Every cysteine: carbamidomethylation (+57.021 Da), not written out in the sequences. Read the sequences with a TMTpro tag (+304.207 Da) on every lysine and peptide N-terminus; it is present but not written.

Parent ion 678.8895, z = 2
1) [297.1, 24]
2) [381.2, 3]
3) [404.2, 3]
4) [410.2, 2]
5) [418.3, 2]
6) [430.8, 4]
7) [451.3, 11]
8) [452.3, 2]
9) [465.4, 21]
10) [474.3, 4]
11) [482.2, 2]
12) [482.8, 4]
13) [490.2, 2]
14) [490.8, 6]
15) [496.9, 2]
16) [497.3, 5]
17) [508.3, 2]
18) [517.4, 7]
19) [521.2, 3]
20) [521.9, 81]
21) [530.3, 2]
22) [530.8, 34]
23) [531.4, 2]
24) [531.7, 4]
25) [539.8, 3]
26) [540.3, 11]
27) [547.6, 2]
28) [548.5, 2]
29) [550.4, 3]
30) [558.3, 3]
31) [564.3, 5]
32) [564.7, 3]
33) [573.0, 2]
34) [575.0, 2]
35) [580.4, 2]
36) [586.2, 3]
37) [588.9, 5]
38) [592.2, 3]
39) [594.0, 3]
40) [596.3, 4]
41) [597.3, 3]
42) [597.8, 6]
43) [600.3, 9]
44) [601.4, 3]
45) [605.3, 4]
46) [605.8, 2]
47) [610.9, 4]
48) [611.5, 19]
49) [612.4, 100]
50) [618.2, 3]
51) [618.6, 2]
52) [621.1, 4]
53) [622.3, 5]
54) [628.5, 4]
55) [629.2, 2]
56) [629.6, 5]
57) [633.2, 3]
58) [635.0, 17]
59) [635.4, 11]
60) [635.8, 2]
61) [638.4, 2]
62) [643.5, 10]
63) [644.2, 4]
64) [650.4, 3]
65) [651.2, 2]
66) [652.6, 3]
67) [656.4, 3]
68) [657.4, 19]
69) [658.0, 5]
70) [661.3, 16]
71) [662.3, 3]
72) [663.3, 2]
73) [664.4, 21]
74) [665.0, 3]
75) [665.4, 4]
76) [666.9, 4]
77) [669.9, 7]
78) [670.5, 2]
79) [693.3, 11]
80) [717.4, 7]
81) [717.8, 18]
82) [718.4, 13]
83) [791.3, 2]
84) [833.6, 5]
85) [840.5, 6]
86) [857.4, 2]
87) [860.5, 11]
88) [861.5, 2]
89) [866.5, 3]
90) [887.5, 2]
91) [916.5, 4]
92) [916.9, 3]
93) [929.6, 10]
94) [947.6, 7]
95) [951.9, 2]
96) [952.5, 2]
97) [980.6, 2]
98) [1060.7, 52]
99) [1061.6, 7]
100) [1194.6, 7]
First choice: IVFPVSIYD, very strong
Modifications: only the fixed ones
Chemical formula: C60[13C]7H102N10[15N]2O17
Error: -1.2 ppm
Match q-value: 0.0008
Measured neutral mass: 1355.764 Da
Interpreted peaks: 297.1 [y2]; 410.2 [y3]; 418.3 [b1]; 517.4 [b2]; 596.3 [y5]; 664.4 [b3]; 693.3 [y6]; 840.5 [y7]; 860.5 [b5]; 861.5 [b5 iso1]; 929.6 [b6-H2O]; 947.6 [b6]; 1060.7 [b7]; 1061.6 [b7 iso1]

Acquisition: The sample was prepared from Streptomyces formicae. Experimental condition: material: whole-cell biomass; medium: SFM agar; time: 5 days growth. Peptides were produced with trypsin as the protease. The instrument in this experiment was Orbitrap Eclipse; ions were fragmented by CID. Fragment m/z values are accurate only to about 0.5.